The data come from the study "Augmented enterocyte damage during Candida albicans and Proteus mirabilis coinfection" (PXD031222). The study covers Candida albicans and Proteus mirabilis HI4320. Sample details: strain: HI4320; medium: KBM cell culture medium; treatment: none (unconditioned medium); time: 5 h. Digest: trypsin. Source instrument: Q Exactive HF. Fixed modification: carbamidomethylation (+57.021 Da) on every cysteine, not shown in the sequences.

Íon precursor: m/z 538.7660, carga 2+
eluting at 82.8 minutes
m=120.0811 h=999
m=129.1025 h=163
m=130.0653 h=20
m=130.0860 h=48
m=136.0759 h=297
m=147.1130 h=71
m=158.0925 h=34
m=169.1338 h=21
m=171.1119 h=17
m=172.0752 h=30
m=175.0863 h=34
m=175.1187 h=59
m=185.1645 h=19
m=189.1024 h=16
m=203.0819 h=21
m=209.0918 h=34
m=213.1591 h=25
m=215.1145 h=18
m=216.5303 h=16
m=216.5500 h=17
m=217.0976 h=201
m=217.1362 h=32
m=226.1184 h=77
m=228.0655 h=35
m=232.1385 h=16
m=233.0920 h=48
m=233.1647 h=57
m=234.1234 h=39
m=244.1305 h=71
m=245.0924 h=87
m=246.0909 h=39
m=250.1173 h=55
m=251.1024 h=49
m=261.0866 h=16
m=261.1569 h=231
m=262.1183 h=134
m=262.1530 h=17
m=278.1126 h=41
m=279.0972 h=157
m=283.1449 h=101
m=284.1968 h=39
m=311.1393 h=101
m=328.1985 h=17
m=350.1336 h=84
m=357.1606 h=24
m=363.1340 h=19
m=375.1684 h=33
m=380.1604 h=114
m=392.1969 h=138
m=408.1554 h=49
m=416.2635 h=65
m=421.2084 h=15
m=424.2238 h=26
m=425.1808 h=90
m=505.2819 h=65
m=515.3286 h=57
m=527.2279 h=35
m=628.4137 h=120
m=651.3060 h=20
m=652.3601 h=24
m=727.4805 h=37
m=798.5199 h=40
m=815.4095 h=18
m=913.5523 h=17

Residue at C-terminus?
K = lysine.

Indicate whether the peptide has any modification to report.
No modifications to list.

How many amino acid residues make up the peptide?
Its length is 8 residues.

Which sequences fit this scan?
FNYFIMNK
Posterior probability: 0.99

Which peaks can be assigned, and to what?
y1 +K = 147.1130 | y2 +N = 261.1569 | y3 +M = 392.1969 | y4 +I = 505.2819 | y5 +F = 652.3601 | y6 +Y = 815.4095 | b2 +FN = 262.1183 | b3 +Y = 425.1808 | y1-H2O = 129.1025 | y1-NH3 = 130.0860 | y2-NH3 = 244.1305 | y3-NH3 = 375.1684 | b2-NH3 = 245.0924 | b3-NH3 = 408.1554 | a2 = 234.1234 | int MN = 246.0909 | int NY-CO = 250.1173 | int NY = 278.1126 | int YF-CO = 283.1449 | int YF = 311.1393 | int YFI = 424.2238 | F immonium = 120.0811 | Y immonium = 136.0759
Probable second peptide in the scan: YDAVLVAIGR/2 at m/z 538.81, with y1 = 175.1187 | y2 = 232.1385 | b2 = 279.0972 | b3 = 350.1336 | y4 = 416.2635 | y5 = 515.3286 | y6 = 628.4137 | y7 = 727.4805 | y8 = 798.5199 | y9 = 913.5523